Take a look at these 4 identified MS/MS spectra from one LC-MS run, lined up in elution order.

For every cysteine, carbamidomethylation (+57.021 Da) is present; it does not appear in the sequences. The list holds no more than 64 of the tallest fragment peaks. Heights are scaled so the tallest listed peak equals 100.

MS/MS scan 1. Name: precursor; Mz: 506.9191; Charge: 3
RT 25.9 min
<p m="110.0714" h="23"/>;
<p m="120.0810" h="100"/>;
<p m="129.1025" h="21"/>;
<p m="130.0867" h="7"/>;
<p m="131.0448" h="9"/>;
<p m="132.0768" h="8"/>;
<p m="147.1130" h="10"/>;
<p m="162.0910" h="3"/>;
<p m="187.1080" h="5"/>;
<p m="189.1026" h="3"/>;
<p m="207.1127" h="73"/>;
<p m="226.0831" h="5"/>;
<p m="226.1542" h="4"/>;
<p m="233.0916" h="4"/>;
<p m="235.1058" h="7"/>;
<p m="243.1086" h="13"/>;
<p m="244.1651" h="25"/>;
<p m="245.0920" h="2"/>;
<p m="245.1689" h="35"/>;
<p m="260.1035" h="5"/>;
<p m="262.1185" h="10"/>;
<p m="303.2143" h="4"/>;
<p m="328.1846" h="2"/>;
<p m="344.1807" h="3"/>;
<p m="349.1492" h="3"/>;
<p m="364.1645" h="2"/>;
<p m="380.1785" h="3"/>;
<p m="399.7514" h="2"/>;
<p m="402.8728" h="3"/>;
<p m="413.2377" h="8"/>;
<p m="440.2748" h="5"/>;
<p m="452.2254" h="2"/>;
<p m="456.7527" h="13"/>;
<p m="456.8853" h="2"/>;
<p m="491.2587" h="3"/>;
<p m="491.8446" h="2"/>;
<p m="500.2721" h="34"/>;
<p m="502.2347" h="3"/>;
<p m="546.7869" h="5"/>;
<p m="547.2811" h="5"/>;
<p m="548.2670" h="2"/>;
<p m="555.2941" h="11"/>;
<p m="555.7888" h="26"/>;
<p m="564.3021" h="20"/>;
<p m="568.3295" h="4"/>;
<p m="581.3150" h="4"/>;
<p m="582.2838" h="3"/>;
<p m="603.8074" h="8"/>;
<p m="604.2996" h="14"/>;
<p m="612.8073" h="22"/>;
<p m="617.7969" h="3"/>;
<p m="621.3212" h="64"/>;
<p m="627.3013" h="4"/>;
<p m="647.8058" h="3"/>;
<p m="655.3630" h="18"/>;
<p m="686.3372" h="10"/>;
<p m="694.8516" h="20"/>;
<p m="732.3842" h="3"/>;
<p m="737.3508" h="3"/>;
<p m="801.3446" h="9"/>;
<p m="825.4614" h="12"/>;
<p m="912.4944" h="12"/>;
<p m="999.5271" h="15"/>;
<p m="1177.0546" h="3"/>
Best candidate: [+43.0058]-SFNQSSGLSQHRK (prob. 99%)
Theoretical neutral mass: 1517.7335 Da
Share of listed intensity explained: 66%
Protein's organism: Homo sapiens
Stretches of unproven order: G7-L8
Fragment matches:
<p m="110.0714" h="23"/> = imm H;
<p m="120.0810" h="100"/> = imm F;
<p m="129.1025" h="21"/> = y1-H2O+;
<p m="130.0867" h="7"/> = y1-NH3+;
<p m="131.0448" h="9"/> = b1+;
<p m="132.0768" h="8"/> = n/a;
<p m="147.1130" h="10"/> = y1+;
<p m="162.0910" h="3"/> = n/a;
<p m="187.1080" h="5"/> = n/a;
<p m="189.1026" h="3"/> = n/a;
<p m="207.1127" h="73"/> = n/a;
<p m="226.0831" h="5"/> = n/a;
<p m="226.1542" h="4"/> = n/a;
<p m="233.0916" h="4"/> = n/a;
<p m="235.1058" h="7"/> = n/a;
<p m="243.1086" h="13"/> = int(NQ);
<p m="244.1651" h="25"/> = n/a;
<p m="245.0920" h="2"/> = n/a;
<p m="245.1689" h="35"/> = n/a;
<p m="260.1035" h="5"/> = b2-H2O+;
<p m="262.1185" h="10"/> = int(FN);
<p m="303.2143" h="4"/> = y2+;
<p m="328.1846" h="2"/> = y5++;
<p m="344.1807" h="3"/> = n/a;
<p m="349.1492" h="3"/> = n/a;
<p m="364.1645" h="2"/> = a3+;
<p m="380.1785" h="3"/> = n/a;
<p m="399.7514" h="2"/> = n/a;
<p m="402.8728" h="3"/> = n/a;
<p m="413.2377" h="8"/> = y7++;
<p m="440.2748" h="5"/> = y3+;
<p m="452.2254" h="2"/> = n/a;
<p m="456.7527" h="13"/> = y8++;
<p m="456.8853" h="2"/> = n/a;
<p m="491.2587" h="3"/> = y9-H2O++;
<p m="491.8446" h="2"/> = n/a;
<p m="500.2721" h="34"/> = y9++;
<p m="502.2347" h="3"/> = n/a;
<p m="546.7869" h="5"/> = n/a;
<p m="547.2811" h="5"/> = n/a;
<p m="548.2670" h="2"/> = n/a;
<p m="555.2941" h="11"/> = y10-H2O++;
<p m="555.7888" h="26"/> = y10-NH3++;
<p m="564.3021" h="20"/> = y10++;
<p m="568.3295" h="4"/> = y4+;
<p m="581.3150" h="4"/> = n/a;
<p m="582.2838" h="3"/> = n/a;
<p m="603.8074" h="8"/> = n/a;
<p m="604.2996" h="14"/> = n/a;
<p m="612.8073" h="22"/> = y11-NH3++;
<p m="617.7969" h="3"/> = n/a;
<p m="621.3212" h="64"/> = y11++;
<p m="627.3013" h="4"/> = n/a;
<p m="647.8058" h="3"/> = n/a;
<p m="655.3630" h="18"/> = y5+;
<p m="686.3372" h="10"/> = y12-NH3++;
<p m="694.8516" h="20"/> = y12++;
<p m="732.3842" h="3"/> = n/a;
<p m="737.3508" h="3"/> = n/a;
<p m="801.3446" h="9"/> = n/a;
<p m="825.4614" h="12"/> = y7+;
<p m="912.4944" h="12"/> = y8+;
<p m="999.5271" h="15"/> = y9+;
<p m="1177.0546" h="3"/> = n/a

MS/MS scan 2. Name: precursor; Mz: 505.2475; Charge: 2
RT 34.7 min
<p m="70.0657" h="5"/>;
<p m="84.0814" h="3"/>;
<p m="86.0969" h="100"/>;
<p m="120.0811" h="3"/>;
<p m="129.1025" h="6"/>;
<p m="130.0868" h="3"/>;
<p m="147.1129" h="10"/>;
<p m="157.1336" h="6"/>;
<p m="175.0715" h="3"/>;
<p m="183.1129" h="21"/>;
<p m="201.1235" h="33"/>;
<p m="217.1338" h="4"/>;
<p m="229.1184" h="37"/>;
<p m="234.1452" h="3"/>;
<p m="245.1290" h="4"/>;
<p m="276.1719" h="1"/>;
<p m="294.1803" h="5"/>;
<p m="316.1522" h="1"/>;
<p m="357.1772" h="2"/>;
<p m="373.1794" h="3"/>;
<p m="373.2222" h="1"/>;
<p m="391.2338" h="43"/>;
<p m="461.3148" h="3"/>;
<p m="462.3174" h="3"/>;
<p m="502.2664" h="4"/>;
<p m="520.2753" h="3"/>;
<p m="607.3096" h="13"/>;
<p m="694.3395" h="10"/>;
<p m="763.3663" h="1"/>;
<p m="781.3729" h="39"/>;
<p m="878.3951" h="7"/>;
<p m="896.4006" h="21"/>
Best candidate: LDSSSEPFK (prob. 99%)
Theoretical neutral mass: 1008.4764 Da
Share of listed intensity explained: 90%
Protein's organism: Homo sapiens
Stretches of unproven order: none
Fragment matches:
<p m="70.0657" h="5"/> = imm P;
<p m="84.0814" h="3"/> = imm K-NH3;
<p m="86.0969" h="100"/> = imm L/I;
<p m="120.0811" h="3"/> = imm F;
<p m="129.1025" h="6"/> = y1-H2O+;
<p m="130.0868" h="3"/> = y1-NH3+;
<p m="147.1129" h="10"/> = y1+;
<p m="157.1336" h="6"/> = n/a;
<p m="175.0715" h="3"/> = int(SS);
<p m="183.1129" h="21"/> = n/a;
<p m="201.1235" h="33"/> = a2+;
<p m="217.1338" h="4"/> = int(PF-CO);
<p m="229.1184" h="37"/> = b2+;
<p m="234.1452" h="3"/> = n/a;
<p m="245.1290" h="4"/> = int(PF);
<p m="276.1719" h="1"/> = y2-H2O+;
<p m="294.1803" h="5"/> = y2+;
<p m="316.1522" h="1"/> = b3+;
<p m="357.1772" h="2"/> = n/a;
<p m="373.1794" h="3"/> = n/a;
<p m="373.2222" h="1"/> = y3-H2O+;
<p m="391.2338" h="43"/> = y3+;
<p m="461.3148" h="3"/> = n/a;
<p m="462.3174" h="3"/> = n/a;
<p m="502.2664" h="4"/> = y4-H2O+;
<p m="520.2753" h="3"/> = y4+;
<p m="607.3096" h="13"/> = y5+;
<p m="694.3395" h="10"/> = y6+;
<p m="763.3663" h="1"/> = y7-H2O+;
<p m="781.3729" h="39"/> = y7+;
<p m="878.3951" h="7"/> = y8-H2O+;
<p m="896.4006" h="21"/> = y8+

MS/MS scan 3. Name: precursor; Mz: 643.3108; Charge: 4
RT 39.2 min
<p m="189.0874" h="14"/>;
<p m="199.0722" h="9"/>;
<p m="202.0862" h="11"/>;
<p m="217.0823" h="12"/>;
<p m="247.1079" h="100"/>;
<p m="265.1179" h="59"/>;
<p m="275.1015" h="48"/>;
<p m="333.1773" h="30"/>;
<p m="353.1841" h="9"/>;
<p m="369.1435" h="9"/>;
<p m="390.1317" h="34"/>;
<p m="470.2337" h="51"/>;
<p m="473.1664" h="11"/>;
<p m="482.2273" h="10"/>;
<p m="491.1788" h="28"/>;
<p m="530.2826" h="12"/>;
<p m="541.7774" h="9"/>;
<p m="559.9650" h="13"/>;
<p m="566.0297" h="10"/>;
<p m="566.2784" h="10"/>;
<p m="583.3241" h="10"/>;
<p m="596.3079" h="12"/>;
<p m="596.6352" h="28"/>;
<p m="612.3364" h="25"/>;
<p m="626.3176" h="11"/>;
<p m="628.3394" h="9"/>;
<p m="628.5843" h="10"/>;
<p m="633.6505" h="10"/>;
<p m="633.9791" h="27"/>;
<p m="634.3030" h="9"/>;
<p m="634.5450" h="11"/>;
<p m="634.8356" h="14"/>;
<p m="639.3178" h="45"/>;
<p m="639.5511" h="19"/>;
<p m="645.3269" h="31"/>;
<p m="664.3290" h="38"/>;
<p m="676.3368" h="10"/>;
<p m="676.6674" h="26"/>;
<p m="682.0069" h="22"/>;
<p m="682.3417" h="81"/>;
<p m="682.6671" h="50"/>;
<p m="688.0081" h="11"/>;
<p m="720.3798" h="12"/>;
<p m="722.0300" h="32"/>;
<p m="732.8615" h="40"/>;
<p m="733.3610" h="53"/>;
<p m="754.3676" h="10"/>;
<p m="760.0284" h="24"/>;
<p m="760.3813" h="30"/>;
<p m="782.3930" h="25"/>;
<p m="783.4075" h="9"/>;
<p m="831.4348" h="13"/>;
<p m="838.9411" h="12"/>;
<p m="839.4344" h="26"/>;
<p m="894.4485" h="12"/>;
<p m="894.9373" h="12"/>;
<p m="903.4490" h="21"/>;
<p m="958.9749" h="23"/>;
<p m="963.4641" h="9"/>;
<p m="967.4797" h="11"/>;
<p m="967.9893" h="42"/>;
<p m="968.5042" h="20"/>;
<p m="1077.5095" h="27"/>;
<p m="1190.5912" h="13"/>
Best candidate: EYDTQEQLVHHINNEHIHGEK (prob. 90%)
Theoretical neutral mass: 2569.1946 Da
Share of listed intensity explained: 41%
Protein's organism: Homo sapiens
Stretches of unproven order: E1-Y2, D3-T4, E6-Q7, N14-E15, G19-K21
Fragment matches:
<p m="189.0874" h="14"/> = n/a;
<p m="199.0722" h="9"/> = n/a;
<p m="202.0862" h="11"/> = n/a;
<p m="217.0823" h="12"/> = n/a;
<p m="247.1079" h="100"/> = n/a;
<p m="265.1179" h="59"/> = a2+;
<p m="275.1015" h="48"/> = b2-H2O+;
<p m="333.1773" h="30"/> = y3+;
<p m="353.1841" h="9"/> = n/a;
<p m="369.1435" h="9"/> = n/a;
<p m="390.1317" h="34"/> = b3-H2O+;
<p m="470.2337" h="51"/> = y4+;
<p m="473.1664" h="11"/> = n/a;
<p m="482.2273" h="10"/> = y8++;
<p m="491.1788" h="28"/> = b4-H2O+;
<p m="530.2826" h="12"/> = n/a;
<p m="541.7774" h="9"/> = n/a;
<p m="559.9650" h="13"/> = n/a;
<p m="566.0297" h="10"/> = n/a;
<p m="566.2784" h="10"/> = n/a;
<p m="583.3241" h="10"/> = y5+;
<p m="596.3079" h="12"/> = n/a;
<p m="596.6352" h="28"/> = n/a;
<p m="612.3364" h="25"/> = n/a;
<p m="626.3176" h="11"/> = n/a;
<p m="628.3394" h="9"/> = n/a;
<p m="628.5843" h="10"/> = n/a;
<p m="633.6505" h="10"/> = n/a;
<p m="633.9791" h="27"/> = n/a;
<p m="634.3030" h="9"/> = n/a;
<p m="634.5450" h="11"/> = n/a;
<p m="634.8356" h="14"/> = n/a;
<p m="639.3178" h="45"/> = n/a;
<p m="639.5511" h="19"/> = n/a;
<p m="645.3269" h="31"/> = y16+++;
<p m="664.3290" h="38"/> = y11++;
<p m="676.3368" h="10"/> = n/a;
<p m="676.6674" h="26"/> = n/a;
<p m="682.0069" h="22"/> = n/a;
<p m="682.3417" h="81"/> = n/a;
<p m="682.6671" h="50"/> = n/a;
<p m="688.0081" h="11"/> = y17+++;
<p m="720.3798" h="12"/> = y6+;
<p m="722.0300" h="32"/> = n/a;
<p m="732.8615" h="40"/> = y12++;
<p m="733.3610" h="53"/> = y12++ iso1;
<p m="754.3676" h="10"/> = n/a;
<p m="760.0284" h="24"/> = y19+++;
<p m="760.3813" h="30"/> = n/a;
<p m="782.3930" h="25"/> = y13++;
<p m="783.4075" h="9"/> = n/a;
<p m="831.4348" h="13"/> = n/a;
<p m="838.9411" h="12"/> = y14++;
<p m="839.4344" h="26"/> = n/a;
<p m="894.4485" h="12"/> = y15-NH3++;
<p m="894.9373" h="12"/> = n/a;
<p m="903.4490" h="21"/> = n/a;
<p m="958.9749" h="23"/> = y16-NH3++;
<p m="963.4641" h="9"/> = y8+;
<p m="967.4797" h="11"/> = y16++;
<p m="967.9893" h="42"/> = n/a;
<p m="968.5042" h="20"/> = n/a;
<p m="1077.5095" h="27"/> = y9+;
<p m="1190.5912" h="13"/> = y10+

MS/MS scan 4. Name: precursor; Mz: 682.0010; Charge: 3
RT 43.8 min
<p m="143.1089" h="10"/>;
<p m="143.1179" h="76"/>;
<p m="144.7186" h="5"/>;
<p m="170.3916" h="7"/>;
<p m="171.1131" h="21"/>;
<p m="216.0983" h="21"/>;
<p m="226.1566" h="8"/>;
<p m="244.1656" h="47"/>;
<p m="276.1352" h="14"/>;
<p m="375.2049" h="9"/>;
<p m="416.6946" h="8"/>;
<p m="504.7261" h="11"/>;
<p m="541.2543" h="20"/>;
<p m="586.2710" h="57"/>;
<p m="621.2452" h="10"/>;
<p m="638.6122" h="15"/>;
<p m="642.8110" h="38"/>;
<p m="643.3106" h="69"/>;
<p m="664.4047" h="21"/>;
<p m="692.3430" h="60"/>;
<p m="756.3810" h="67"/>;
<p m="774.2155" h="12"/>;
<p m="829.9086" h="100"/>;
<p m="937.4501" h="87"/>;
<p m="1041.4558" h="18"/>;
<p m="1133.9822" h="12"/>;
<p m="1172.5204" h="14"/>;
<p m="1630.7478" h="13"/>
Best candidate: GISQFQVLGSQSRDCHPK (prob. 90%)
Theoretical neutral mass: 2042.9956 Da
Share of listed intensity explained: 82%
Protein's organism: Homo sapiens
Stretches of unproven order: G1-I2, S3-Q4, G9-D14, C15-H16, P17-K18
Fragment matches:
<p m="143.1089" h="10"/> = n/a;
<p m="143.1179" h="76"/> = a2+;
<p m="144.7186" h="5"/> = n/a;
<p m="170.3916" h="7"/> = n/a;
<p m="171.1131" h="21"/> = b2+;
<p m="216.0983" h="21"/> = int(SQ);
<p m="226.1566" h="8"/> = y2-H2O+;
<p m="244.1656" h="47"/> = y2+;
<p m="276.1352" h="14"/> = int(QF);
<p m="375.2049" h="9"/> = int(FQV);
<p m="416.6946" h="8"/> = n/a;
<p m="504.7261" h="11"/> = n/a;
<p m="541.2543" h="20"/> = y4+;
<p m="586.2710" h="57"/> = y10++;
<p m="621.2452" h="10"/> = n/a;
<p m="638.6122" h="15"/> = n/a;
<p m="642.8110" h="38"/> = y11++;
<p m="643.3106" h="69"/> = b6-H2O+;
<p m="664.4047" h="21"/> = n/a;
<p m="692.3430" h="60"/> = y12++;
<p m="756.3810" h="67"/> = y13++;
<p m="774.2155" h="12"/> = n/a;
<p m="829.9086" h="100"/> = y14++;
<p m="937.4501" h="87"/> = y16++;
<p m="1041.4558" h="18"/> = n/a;
<p m="1133.9822" h="12"/> = n/a;
<p m="1172.5204" h="14"/> = n/a;
<p m="1630.7478" h="13"/> = n/a

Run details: Sample species: Homo sapiens. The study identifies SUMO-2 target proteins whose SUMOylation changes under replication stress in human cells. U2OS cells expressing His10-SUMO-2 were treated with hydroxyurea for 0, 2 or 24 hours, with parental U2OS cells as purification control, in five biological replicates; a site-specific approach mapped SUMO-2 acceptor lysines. Conditions of this sample: strain: U2OS; extract: His10-SUMO-2 conjugate purification (denaturing). The digestion used trypsin. Peptides were fragmented with HCD.